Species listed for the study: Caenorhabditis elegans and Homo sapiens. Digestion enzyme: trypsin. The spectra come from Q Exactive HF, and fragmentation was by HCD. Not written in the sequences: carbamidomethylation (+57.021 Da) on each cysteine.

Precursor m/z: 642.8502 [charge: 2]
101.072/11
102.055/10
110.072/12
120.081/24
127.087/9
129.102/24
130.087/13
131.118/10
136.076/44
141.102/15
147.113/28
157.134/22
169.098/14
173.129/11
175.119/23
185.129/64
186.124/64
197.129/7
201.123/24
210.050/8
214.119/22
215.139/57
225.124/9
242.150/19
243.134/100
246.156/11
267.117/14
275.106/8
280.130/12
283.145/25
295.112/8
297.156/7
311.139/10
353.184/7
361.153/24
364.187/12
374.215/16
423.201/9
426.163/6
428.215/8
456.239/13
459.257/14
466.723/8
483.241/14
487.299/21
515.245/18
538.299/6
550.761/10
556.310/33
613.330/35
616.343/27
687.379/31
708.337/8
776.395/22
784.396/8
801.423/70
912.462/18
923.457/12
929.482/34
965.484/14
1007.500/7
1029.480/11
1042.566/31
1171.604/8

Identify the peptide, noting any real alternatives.
IELQNAEIQAR
Confidence in the match: 99%

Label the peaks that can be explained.
101.072 -> imm. Q, 102.055 -> imm. E, 175.119 -> y1, 215.139 -> a2, 225.124 -> b2-18, 243.134 -> b2, 246.156 -> y2, 374.215 -> y3, 428.215 -> int. NAEI, 456.239 -> y8-18^2+, 487.299 -> y4, 616.343 -> y5, 687.379 -> y6, 784.396 -> y7-17, 801.423 -> y7, 912.462 -> y8-17, 929.482 -> y8, 1042.566 -> y9, 1171.604 -> y10

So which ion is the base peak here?
m/z 243.134 corresponds to b2, i.e. the first 2 residues (IE), charge 1+.

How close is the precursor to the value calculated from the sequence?
The calculated m/z equals 642.8490; accordingly, the error equals +1.9 ppm.

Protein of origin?
DNA topoisomerase (top-3b, H1UBJ9, Caenorhabditis elegans), residues 479 to 489.

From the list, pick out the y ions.
y1, y2, y3, y4, y5, y6, y7, y8, y9 and y10.